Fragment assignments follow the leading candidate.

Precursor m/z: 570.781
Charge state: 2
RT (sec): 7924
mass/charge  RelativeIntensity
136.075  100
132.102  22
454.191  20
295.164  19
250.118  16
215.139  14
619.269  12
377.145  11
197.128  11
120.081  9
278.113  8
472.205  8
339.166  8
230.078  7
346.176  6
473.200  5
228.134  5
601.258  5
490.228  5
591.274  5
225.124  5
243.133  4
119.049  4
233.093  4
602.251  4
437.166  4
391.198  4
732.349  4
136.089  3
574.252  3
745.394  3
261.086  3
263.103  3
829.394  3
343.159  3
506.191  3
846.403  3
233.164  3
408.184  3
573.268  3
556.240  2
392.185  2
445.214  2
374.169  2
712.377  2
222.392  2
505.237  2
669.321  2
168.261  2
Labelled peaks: {"132.102": "y1", "295.164": "y2", "243.133": "b2", "472.205": "b4", "619.269": "b5", "732.349": "b6", "846.403": "b7", "391.198": "y3-H2O", "392.185": "y3-NH3", "225.124": "b2-H2O", "339.166": "b3-H2O", "454.191": "b4-H2O", "601.258": "b5-H2O", "602.251": "b5-NH3", "215.139": "a2", "591.274": "a5", "228.134": "int(LN)", "230.078": "int(ND)", "250.118": "int(NY-CO)", "263.103": "int(DF)", "278.113": "int(NY)", "343.159": "int(LND)", "377.145": "int(NDF)", "490.228": "int(LNDF)", "120.081": "imm F", "136.075": "imm Y"}
Matches:
* ELNDFINYL (prob. 99%)
Molecular formula: C53H77N11O17; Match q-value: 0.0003; Neutral mass: 1139.547 Da; Residues whose order the peaks leave open: E1-L2, N3-D4

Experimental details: The sample derives from Cricetulus griseus. Recorded for this sample: strain: CHO-K1 (monoclonal antibody producing); material: cells; medium: SFM-II; treatment: temperature shift to 31 °C. Protein cleavage by trypsin. The instrument in this experiment was Orbitrap Eclipse; ions were fragmented by HCD.